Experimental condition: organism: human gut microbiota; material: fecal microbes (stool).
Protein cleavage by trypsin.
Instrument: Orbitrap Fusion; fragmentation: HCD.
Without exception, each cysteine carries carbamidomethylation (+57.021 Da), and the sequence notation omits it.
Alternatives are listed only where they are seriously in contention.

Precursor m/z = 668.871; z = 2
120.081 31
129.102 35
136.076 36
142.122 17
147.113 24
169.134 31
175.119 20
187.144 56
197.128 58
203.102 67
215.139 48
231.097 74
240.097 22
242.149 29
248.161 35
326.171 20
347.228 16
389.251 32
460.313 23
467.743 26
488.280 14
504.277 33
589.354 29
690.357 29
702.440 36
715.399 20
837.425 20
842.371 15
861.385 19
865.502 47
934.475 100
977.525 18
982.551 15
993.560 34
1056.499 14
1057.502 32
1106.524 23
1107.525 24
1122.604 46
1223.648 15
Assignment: LTEQYLELVTK
Probability correct: 0.99
Chemical formula: C61H101N13O20
Theoretical neutral mass: 1335.7286 Da
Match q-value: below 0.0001
Precursor neutral mass: 1335.727 Da
Order taken from the database: none
Assigned peaks:
129.102 → y1-H2O
136.076 → imm Y
147.113 → y1
187.144 → a2
197.128 → b2-H2O
215.139 → b2
248.161 → y2
326.171 → b3-H2O
347.228 → y3
460.313 → y4
488.280 → y8-H2O^2
589.354 → y5
702.440 → y6
865.502 → y7
993.560 → y8
1122.604 → y9
1223.648 → y10
Likely interfering peptide: TEGDPFWDTIR, 2+, precursor 668.81. Ions: y1 175.119, b2 231.097, y3 389.251, y4 504.277, y5 690.357, y6 837.425, y7 934.475, y9 1106.524